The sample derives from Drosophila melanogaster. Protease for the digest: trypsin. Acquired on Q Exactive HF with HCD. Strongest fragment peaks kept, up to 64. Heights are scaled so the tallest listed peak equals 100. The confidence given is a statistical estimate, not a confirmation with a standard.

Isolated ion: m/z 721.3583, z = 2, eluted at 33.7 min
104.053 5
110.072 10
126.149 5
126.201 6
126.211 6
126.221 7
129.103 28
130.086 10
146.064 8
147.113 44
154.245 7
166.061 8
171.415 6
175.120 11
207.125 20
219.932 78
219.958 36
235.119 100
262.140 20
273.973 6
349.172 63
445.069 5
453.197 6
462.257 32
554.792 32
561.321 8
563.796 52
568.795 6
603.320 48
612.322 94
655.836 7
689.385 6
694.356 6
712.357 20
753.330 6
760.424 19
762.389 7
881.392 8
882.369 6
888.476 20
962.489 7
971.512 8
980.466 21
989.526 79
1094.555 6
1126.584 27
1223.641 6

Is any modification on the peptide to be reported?
No, none to report.

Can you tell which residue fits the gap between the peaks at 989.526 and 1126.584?
The two peaks differ by 137.058; this matches histidine (H), residue mass 137.059.

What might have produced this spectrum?
MSPHTQAQVISDK
Confidence: 99%

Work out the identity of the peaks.
235.12	internal PH
612.32	y11(2+)
989.53	y9
349.17	y3
563.80	y10(2+)
603.32	y11-H2O(2+)
147.11	y1
462.26	y4
554.79	y10-H2O(2+)
129.10	y1-H2O
1126.58	y10
980.47	b9
262.14	y2
207.13	internal PH-CO
712.36	p-H2O(2+)
888.48	y8
760.42	y7
110.07	imm. H
130.09	y1-NH3
561.32	y5
971.51	y9-H2O
881.39	b8
655.84	y12(2+)
453.20	b4
1223.64	y11
753.33	b7
689.39	y6
104.05	imm. M

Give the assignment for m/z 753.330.
At m/z 753.330: b7, corresponding to the first 7 residues (MSPHTQA), charge 1+.

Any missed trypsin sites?
No.

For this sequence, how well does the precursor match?
The calculated m/z comes out at 721.3588, for an error of -0.7 ppm.